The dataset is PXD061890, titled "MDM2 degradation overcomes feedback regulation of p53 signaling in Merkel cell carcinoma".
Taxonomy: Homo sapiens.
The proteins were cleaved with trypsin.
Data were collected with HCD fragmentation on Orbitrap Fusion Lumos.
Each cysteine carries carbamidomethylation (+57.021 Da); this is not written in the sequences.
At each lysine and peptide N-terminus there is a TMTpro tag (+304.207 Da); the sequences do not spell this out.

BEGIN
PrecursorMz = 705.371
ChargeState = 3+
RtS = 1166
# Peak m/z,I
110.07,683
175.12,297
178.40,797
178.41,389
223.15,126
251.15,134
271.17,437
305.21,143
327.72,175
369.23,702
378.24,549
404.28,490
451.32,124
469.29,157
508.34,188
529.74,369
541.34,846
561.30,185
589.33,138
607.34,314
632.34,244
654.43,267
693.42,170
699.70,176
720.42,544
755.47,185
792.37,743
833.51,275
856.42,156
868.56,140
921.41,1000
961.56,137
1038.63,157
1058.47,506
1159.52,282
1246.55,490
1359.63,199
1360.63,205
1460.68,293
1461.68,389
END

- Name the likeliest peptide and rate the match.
  VHITLSTHECAGLSER
Confidence in the match: very strong, 99%

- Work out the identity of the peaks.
  175.12 = y1 | 561.30 = y5 | 632.34 = y6 | 792.37 = y7 | 921.41 = y8 | 1058.47 = y9 | 529.74 = y9^2 | 1159.52 = y10 | 1246.55 = y11 | 1359.63 = y12 | 1460.68 = y13 | 404.28 = b1 | 541.34 = b2 | 271.17 = b2^2 | 654.43 = b3 | 327.72 = b3^2 | 755.47 = b4 | 378.24 = b4^2 | 868.56 = b5 | 369.23 = b4-18^2 | 469.29 = b6-18^2 | 1038.63 = b7-18 | 699.70 = precursor-17^3 | 223.15 = HI-28 internal | 251.15 = HI internal | 110.07 = imm. H | 305.21 = whole tag | 1360.63 = y12+i | 1461.68 = y13+i